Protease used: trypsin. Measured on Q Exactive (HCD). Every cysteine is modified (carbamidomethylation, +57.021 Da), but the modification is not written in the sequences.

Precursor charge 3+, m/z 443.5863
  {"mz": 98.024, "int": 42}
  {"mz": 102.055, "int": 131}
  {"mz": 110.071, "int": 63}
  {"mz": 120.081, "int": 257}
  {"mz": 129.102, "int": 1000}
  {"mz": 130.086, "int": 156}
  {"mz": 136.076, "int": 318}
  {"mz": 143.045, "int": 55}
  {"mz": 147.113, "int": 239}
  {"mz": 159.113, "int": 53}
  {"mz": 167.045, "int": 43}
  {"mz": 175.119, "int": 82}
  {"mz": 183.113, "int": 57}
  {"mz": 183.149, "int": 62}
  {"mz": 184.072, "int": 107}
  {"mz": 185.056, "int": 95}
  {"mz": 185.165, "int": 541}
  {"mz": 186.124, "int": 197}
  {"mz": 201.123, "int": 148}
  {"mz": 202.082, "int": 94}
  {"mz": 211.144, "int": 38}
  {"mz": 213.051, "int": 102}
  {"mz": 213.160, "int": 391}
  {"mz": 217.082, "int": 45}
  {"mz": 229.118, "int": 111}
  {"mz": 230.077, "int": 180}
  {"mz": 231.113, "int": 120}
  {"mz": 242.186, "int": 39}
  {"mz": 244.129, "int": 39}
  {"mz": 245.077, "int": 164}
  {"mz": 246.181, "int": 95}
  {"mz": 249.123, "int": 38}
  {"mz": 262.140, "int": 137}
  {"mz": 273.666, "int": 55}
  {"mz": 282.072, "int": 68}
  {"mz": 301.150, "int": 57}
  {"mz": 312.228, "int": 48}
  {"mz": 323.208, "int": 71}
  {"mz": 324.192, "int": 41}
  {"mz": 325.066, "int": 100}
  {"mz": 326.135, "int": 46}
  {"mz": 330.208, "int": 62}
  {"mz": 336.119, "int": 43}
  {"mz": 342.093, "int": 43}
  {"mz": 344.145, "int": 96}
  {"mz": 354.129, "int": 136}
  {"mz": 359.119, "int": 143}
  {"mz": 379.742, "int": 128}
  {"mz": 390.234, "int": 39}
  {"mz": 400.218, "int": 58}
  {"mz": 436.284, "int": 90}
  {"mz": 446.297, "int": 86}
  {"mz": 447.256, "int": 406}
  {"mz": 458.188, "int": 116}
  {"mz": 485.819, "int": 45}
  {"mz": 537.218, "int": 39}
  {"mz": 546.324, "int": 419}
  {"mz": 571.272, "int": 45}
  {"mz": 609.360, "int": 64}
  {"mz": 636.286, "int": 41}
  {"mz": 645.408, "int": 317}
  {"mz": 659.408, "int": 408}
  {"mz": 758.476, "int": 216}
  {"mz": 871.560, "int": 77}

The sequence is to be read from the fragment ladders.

The neutral mass calculated from the precursor m/z 443.5863 and charge 3+ is 1327.737 Da.

y ions: C-terminus first, starting mass water plus a proton (19.018):
y1 147.113: +128.095 = K
y2 262.140: +115.027 = D
y3 390.234: +128.094 = K
y4 447.256: +57.022 = G
y5 546.324: +99.068 = V
y6 659.408: +113.084 = L/I
y7 758.476: +99.068 = V
y8 871.560: +113.084 = L/I
How far from the last y ion to MH+? 457.18 = an unresolved gap

b-ion series, N-terminus onward, starting at 1.007 (a proton):
b2 230.077: +229.070 = possibly D + N (order not shown)
b3 359.119: +129.042 = E
b4 458.188: +99.069 = V
b5 571.272: +113.084 = L/I

These singly charged ions give only part of the sequence: <229.070>EVLVLVGKDK. Each L may be isoleucine.

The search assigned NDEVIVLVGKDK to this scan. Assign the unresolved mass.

ND accounts for the 229.070 gap (calc. 229.070).
Its calculated mass is 1327.735 Da, and the precursor gives 1327.737.

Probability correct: 99%
Fragment matches:
imm(E): 102.055
y1-H2O: 129.102
y1-NH3: 130.086
y1: 147.113
a2: 202.082
b2-NH3: 213.051
b2: 230.077
y2-H2O: 244.129
y2: 262.140
y5^2: 273.666
int. GKD: 301.150
int. VIV: 312.228
int. DEV-H2O: 326.135
y6^2: 330.208
b3-NH3: 342.093
int. DEV: 344.145
b3: 359.119
y7^2: 379.742
y3: 390.234
int. VGKD: 400.218
y8^2: 436.284
y4: 447.256
b4: 458.188
y9^2: 485.819
y5: 546.324
b5: 571.272
y6: 659.408
y7: 758.476
y8: 871.560